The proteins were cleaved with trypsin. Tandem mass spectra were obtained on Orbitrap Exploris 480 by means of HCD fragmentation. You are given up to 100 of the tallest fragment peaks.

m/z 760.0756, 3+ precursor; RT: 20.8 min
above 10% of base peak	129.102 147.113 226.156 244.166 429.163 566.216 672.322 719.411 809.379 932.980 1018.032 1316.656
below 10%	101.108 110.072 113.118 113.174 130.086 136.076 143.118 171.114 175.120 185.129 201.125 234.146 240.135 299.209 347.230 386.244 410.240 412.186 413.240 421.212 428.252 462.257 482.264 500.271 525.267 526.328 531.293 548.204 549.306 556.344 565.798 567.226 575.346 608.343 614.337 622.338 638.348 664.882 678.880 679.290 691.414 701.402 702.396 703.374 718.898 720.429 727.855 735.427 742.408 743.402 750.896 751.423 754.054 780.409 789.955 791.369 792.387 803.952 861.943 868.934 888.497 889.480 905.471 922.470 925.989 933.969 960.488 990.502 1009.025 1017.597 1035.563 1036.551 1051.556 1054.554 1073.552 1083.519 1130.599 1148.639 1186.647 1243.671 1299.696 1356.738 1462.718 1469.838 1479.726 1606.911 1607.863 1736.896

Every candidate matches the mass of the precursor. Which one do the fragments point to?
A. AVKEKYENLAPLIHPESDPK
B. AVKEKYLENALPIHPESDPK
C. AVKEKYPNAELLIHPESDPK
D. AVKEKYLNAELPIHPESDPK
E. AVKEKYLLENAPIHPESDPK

Result: C, AVKEKYPNAELLIHPESDPK. How many b and y ions match? 25 for A, 22 for B, 28 for C, 22 for D and 22 for E.

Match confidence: confident
Ions assigned:
147.113  y1
244.166  y2
672.322  y6
809.379  y7
922.470  y8
1035.563  y9
1148.639  y10
780.409  y14++
861.943  y15++
925.989  y16++
990.502  y17++
1054.554  y18++
703.374  y18+++
171.114  b2
299.209  b3
428.252  b4
556.344  b5
719.411  b6
1130.599  b10
565.798  b10++
1243.671  b11
622.338  b11++
1356.738  b12
678.880  b12++
1469.838  b13
735.427  b13++
1606.911  b14
803.952  b14++
1018.032  b18++
129.102  y1-H2O
130.086  y1-NH3
226.156  y2-H2O
791.369  y7-H2O
410.240  b4-H2O
701.402  b6-H2O
1009.025  b18-H2O++
143.118  a2
691.414  a6
386.244  int. KEK
412.186  int. PNAE
421.212  int. EKY
429.163  int. PESD
525.267  int. PNAEL
549.306  int. KEKY
638.348  int. PNAELL
101.108  imm(K)
110.072  imm(H)
136.076  imm(Y)